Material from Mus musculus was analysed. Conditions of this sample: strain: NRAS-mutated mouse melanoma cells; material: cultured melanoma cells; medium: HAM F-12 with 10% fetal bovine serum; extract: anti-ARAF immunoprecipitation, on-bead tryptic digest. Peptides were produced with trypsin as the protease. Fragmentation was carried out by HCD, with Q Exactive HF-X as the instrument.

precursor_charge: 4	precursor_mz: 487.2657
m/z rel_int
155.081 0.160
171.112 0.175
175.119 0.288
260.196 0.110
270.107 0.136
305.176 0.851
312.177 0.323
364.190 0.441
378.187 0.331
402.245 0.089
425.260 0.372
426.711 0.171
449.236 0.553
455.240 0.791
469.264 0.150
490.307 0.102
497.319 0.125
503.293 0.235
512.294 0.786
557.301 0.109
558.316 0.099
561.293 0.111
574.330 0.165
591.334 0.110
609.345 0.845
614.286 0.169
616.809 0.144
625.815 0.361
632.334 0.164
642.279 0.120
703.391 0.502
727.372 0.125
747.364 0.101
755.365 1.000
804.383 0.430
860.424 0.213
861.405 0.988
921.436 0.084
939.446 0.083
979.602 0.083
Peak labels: y4 (497.319) | y8 (979.602) | y8++ (490.307) | y12++ (703.391) | y12+++ (469.264) | y15+++ (558.316)
Assignment: ASDPGLPAEEPKEKPPRK (60%); or something else (40%)